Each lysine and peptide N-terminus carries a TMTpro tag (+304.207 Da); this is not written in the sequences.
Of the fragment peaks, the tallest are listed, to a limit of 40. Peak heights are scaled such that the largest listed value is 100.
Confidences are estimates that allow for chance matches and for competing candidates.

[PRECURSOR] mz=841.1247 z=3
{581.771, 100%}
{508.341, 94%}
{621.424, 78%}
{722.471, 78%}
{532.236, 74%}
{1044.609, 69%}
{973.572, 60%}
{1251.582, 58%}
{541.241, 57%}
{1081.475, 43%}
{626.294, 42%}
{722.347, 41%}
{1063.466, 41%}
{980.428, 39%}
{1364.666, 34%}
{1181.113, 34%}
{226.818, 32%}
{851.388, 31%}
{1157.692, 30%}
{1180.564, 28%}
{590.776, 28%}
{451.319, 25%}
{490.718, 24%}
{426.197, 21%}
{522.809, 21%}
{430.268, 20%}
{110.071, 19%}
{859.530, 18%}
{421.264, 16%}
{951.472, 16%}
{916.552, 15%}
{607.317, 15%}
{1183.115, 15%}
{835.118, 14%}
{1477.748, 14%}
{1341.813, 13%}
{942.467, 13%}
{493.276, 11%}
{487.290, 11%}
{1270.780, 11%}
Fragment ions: immonium H at 110.07 | y5-H2O^2+ at 421.26 | y5^2+ at 430.27 | y1 at 451.32 | y7^2+ at 487.29 | b2 at 493.28 | y2 at 508.34 | y8^2+ at 522.81 | b3 at 607.32 | y3 at 621.42 | b4 at 722.35 | y4 at 722.47 | prec-H2O^3+ at 835.12 | b5 at 851.39 | y5 at 859.53 | y6 at 916.55 | b16-NH3^2+ at 942.47 | y7 at 973.57 | b6 at 980.43 | y8 at 1044.61 | b7-H2O at 1063.47 | b7 at 1081.48 | y9 at 1157.69 | b9 at 1251.58 | y10 at 1270.78 | y11 at 1341.81 | b10 at 1364.67 | b11 at 1477.75
Possible identities:
1. GMNDEETVALIAGGHTLGK (99%)
Mods: only the fixed ones
Elemental formula: C96[13C]14H183N25[15N]4O35S
Calculated mass: 2520.3503 Da
Bonds covered: 17 of 18
Cleavage: one end was not made by the enzyme

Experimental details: The peptides result from digestion with trypsin. The instrument used was Orbitrap Fusion Lumos.